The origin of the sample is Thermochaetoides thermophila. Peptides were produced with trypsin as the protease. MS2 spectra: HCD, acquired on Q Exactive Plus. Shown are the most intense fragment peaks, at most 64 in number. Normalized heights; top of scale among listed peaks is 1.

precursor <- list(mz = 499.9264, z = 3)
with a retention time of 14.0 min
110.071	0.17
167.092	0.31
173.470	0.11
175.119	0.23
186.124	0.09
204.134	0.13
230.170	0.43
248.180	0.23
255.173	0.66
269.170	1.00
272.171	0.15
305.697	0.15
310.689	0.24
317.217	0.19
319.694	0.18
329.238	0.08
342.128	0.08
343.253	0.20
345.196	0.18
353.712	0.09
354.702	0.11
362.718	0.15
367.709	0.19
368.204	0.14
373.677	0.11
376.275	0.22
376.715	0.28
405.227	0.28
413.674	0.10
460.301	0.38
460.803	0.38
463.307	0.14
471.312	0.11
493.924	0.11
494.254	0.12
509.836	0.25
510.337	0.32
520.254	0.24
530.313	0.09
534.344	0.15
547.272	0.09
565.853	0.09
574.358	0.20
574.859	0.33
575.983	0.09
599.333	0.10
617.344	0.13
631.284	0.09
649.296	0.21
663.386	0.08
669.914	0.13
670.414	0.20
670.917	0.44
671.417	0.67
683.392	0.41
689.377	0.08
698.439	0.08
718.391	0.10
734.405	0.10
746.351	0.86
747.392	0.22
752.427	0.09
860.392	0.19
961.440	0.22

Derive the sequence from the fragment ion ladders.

The precursor is at m/z 499.9264, its charge is 3+, and its neutral mass is 1496.757 Da.

y-ion ladder, read starting at the C-terminus, from H2O plus a proton (19.018):
y1 175.119: +156.101 = R
y3 405.227: +230.108 = possibly E + T, or M + V (order not shown)
y4 520.254: +115.027 = D
y5 649.296: +129.042 = E
y6 746.351: +97.055 = P
y7 860.392: +114.041 = N
y8 961.440: +101.048 = T
Interval from the last y ion to the full peptide (MH+): 536.32 = a gap, not read here

The b ions, taken from the N-terminus, build up from a proton (1.007):
b1 343.253: +342.246 = L/I with the terminal +229.16
b(n) 752.427: +409.174 = a gap, not read here

Joining the ladders at b 343.253 and y 961.440: 194.08 = H(+57.02)

The steps fix (tmt)-LH(cam)TNPED<gap 230.108>R, where a mass stands for residues that they leave open. L stands for leucine or isoleucine, which have the same mass.

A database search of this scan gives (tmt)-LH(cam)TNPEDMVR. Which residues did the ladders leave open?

MV accounts for the 230.108 gap (calc. 230.109).
The whole peptide comes to 1496.761 Da, against 1496.757 measured.

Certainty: 90%
Fragment matches: y(1) at 175.12; y(3) at 405.23; y(4) at 520.25; y(5) at 649.30; y(6) at 746.35; y(6)^2+ at 373.68; y(7) at 860.39; y(8) at 961.44; b(1) at 343.25; b(2)^2+ at 269.17; b(3)^2+ at 319.69; b(4) at 752.43; b(4)^2+ at 376.72; b(7)^2+ at 547.27; y(5)-H2O at 631.28; b(3)-H2O^2+ at 310.69; b(4)-H2O^2+ at 367.71; b(4)-NH3^2+ at 368.20; p-H2O^3+ at 493.92; p-NH3^3+ at 494.25; internal PED at 342.13; Imm-H at 110.07; tag ion at 230.17